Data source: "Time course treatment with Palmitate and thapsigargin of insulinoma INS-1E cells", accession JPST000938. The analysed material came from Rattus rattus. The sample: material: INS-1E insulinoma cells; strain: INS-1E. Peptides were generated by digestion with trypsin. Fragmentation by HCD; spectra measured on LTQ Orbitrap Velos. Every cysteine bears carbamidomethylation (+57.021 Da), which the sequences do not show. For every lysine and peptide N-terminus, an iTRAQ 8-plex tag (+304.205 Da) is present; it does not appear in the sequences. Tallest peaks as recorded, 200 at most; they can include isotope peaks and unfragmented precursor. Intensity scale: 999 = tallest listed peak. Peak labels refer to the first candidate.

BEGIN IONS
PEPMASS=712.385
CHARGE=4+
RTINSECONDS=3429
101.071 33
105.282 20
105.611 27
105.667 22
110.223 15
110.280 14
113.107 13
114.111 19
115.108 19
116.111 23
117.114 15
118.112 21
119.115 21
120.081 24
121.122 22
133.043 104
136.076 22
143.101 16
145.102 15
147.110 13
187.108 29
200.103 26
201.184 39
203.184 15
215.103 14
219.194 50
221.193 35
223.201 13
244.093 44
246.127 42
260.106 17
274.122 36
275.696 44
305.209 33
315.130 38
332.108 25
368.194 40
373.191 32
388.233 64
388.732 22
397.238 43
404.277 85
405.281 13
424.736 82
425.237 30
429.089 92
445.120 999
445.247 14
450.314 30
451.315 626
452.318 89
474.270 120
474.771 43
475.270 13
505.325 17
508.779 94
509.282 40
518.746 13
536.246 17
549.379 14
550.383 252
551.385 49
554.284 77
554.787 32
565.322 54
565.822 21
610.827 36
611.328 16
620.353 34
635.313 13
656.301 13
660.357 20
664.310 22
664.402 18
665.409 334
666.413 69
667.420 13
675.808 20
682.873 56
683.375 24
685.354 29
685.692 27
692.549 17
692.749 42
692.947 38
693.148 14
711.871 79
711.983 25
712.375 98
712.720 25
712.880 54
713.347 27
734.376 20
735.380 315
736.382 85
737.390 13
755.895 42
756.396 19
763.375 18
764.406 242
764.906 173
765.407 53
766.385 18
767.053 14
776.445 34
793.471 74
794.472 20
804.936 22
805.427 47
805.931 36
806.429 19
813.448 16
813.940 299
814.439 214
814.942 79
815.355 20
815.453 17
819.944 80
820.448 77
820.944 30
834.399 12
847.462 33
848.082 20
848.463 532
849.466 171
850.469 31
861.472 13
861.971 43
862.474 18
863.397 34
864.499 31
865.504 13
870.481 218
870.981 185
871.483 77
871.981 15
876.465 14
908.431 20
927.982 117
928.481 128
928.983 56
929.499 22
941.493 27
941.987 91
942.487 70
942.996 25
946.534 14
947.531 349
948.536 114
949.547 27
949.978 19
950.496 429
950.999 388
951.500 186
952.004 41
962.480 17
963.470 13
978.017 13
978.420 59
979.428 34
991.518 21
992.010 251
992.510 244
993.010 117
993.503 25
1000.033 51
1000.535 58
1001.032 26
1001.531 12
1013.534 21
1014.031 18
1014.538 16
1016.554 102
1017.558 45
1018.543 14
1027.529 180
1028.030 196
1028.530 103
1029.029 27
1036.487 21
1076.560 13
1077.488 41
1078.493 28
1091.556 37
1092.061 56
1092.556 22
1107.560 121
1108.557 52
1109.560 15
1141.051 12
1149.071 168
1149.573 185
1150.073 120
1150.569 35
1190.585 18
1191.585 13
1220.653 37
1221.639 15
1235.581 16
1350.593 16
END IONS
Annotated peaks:
y1: 451.32
y2: 550.38
y2++: 275.70
y3: 665.41
y4: 793.47
y4++: 397.24
y5: 864.50
y9++: 682.87
y10++: 764.41
y11++: 813.94
y13++: 950.50
y14++: 1000.03
b1: 404.28
b2: 505.33
b3: 620.35
b4: 735.38
b5: 848.46
b6: 947.53
b7: 1107.56
b8: 1220.65
b11++: 819.94
b13++: 927.98
b14++: 992.01
b15++: 1027.53
b16++: 1091.56
b17++: 1149.07
y4-NH3: 776.45
y4-H2O++: 388.23
y10-NH3++: 755.90
y11-H2O++: 804.94
y11-NH3++: 805.43
y13-H2O++: 941.49
y13-NH3++: 941.99
y14-NH3++: 991.52
b12-H2O++: 861.47
precursor++++: 712.38
int DV-CO: 187.11
int QA: 200.10
int DV: 215.10
int DQ: 244.09
int CL-CO: 246.13
int VC: 260.11
int CL: 274.12
int DQA: 315.13
int TDD: 332.11
int LVC: 373.19
int CLVY: 536.25
imm(Q): 101.07
imm(C(cam)): 133.04
imm(Y): 136.08
cleaved tag: 305.21
reporter: 113.11
reporter: 114.11
reporter: 115.11
reporter: 116.11
reporter: 117.11
reporter: 118.11
reporter: 119.12
reporter: 121.12
y4-H2O++ isotope: 388.73
b1 isotope: 405.28
y1 isotope: 452.32
y2 isotope: 551.39
y3 isotope: 666.41
y3 2nd isotope: 667.42
y9++ isotope: 683.38
b4 isotope: 736.38
b4 2nd isotope: 737.39
y10-NH3++ isotope: 756.40
y10++ isotope: 764.91
y10++ 2nd isotope: 765.41
y4 isotope: 794.47
y11-NH3++ isotope: 805.93
y11-NH3++ 2nd isotope: 806.43
y11++ isotope: 814.44
y11++ 2nd isotope: 814.94
y11++ 3rd isotope: 815.45
b11++ isotope: 820.45
b11++ 2nd isotope: 820.94
b5 isotope: 849.47
b5 2nd isotope: 850.47
y5 isotope: 865.50
b13++ isotope: 928.48
b13++ 2nd isotope: 928.98
b13++ 3rd isotope: 929.50
y13-NH3++ isotope: 942.49
y13-NH3++ 2nd isotope: 943.00
b6 isotope: 948.54
b6 2nd isotope: 949.55
y13++ isotope: 951.00
y13++ 2nd isotope: 951.50
y13++ 3rd isotope: 952.00
b14++ isotope: 992.51
b14++ 2nd isotope: 993.01
b14++ 3rd isotope: 993.50
y14++ isotope: 1000.54
y14++ 2nd isotope: 1001.03
y14++ 3rd isotope: 1001.53
b15++ isotope: 1028.03
b15++ 2nd isotope: 1028.53
b15++ 3rd isotope: 1029.03
b16++ isotope: 1092.06
b16++ 2nd isotope: 1092.56
b7 isotope: 1108.56
b7 2nd isotope: 1109.56
b17++ isotope: 1149.57
b17++ 2nd isotope: 1150.07
b17++ 3rd isotope: 1150.57
b8 isotope: 1221.64
Peptide call: VTDDLVCLVYRTDQAQDVK - 98%
Chemical formula: C109[13C]14H204N32[15N]2O40S
Intensity explained: 71%
Precursor neutral mass: 2845.511 Da
Order not fixed by the main ion series: T12-D13